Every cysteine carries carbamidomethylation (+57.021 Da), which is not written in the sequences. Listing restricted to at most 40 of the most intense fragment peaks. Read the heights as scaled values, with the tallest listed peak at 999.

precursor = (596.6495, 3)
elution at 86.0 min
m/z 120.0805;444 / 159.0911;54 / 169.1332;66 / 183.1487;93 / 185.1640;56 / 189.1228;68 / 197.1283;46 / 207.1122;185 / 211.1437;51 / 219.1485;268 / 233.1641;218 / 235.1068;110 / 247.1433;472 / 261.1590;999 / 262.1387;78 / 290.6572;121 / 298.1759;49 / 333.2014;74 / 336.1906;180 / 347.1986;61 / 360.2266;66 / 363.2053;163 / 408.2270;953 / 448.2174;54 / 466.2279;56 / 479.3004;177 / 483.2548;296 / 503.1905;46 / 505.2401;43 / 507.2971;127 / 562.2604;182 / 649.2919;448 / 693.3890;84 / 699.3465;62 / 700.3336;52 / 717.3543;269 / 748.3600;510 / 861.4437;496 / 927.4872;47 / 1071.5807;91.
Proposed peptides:
  FSPVTANPLIVSGGWDK - 0.99
Modifications: none; Bonds covered: 9 of 16; From protein: Uncharacterized protein (AXG93_3096s1080, A0A176W725); Position in protein: 157-173; Protein's organism: Marchantia polymorpha; Neutral mass: 1786.927 Da
Ion assignments:
imm(F) 120.08
imm(W) 159.09
a2 207.11
b2 235.11
y2 262.14
internal PVT 298.18
y3 448.22
internal PVTAN 483.25
y4 505.24
y5 562.26
y6 649.29
b7-H2O 699.35
b7-NH3 700.33
b7 717.35
y7 748.36
y8 861.44
b9 927.49
y10 1071.58

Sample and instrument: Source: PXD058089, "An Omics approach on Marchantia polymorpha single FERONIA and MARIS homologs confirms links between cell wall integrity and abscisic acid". Derived from Marchantia polymorpha. Sample conditions: run type: fraction series; material: thallus with rhizoids; pooled conditions: Tak-1, Tak-2, Mpfer-1, Mpmri-1; extract: strong cation exchange fractionation; fraction: SCX fraction 7. Proteins were proteolysed with trypsin. Instrument: Q Exactive Plus, HCD.